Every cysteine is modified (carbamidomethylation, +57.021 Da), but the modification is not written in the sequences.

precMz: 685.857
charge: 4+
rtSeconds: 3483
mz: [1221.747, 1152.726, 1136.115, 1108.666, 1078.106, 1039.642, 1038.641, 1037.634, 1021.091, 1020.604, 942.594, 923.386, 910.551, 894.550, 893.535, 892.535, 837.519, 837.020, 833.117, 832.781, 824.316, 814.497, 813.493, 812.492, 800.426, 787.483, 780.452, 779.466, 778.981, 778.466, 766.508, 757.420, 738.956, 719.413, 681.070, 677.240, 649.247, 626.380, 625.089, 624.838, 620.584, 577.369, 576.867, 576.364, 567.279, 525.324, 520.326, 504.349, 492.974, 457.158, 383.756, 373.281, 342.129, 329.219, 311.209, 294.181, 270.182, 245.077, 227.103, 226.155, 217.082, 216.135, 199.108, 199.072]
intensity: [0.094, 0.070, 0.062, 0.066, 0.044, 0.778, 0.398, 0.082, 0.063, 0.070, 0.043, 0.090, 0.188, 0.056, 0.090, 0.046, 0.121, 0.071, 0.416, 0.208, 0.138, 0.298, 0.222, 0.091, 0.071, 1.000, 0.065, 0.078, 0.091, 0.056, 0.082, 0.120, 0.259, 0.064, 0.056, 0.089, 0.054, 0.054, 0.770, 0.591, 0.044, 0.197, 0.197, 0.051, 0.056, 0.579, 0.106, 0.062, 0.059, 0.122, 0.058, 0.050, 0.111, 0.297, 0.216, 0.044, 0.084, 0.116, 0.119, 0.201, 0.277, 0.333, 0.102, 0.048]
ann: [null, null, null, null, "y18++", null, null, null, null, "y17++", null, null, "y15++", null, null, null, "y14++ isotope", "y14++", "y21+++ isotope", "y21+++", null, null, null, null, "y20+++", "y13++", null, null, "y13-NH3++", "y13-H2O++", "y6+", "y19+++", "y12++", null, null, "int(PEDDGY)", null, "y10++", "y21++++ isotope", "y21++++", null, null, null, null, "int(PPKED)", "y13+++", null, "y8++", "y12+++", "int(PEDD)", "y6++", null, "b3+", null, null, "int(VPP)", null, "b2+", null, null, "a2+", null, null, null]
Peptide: DEPEDDGYFVPPKEDIKPLKRPR
Conf.: secure, 99%
Formula: C123H190N32O39 | Monoisotopic mass: 2739.3868 Da | Bonds covered: 12 of 22 | From protein: DNA topoisomerase 1 (TOP1, P11387) | Protein positions: 118-140 | Taxon: Homo sapiens | Observed mass: 2739.399 Da

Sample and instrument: The sample material stems from Homo sapiens. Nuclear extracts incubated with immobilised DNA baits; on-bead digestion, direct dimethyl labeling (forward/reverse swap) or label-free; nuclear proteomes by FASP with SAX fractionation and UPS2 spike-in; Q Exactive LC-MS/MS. Recorded for this sample: treatment: SP1 motif DNA; method: label-free; reduction/alkylation: TCEP and MMTS. Protease: trypsin. Fragmentation used: HCD.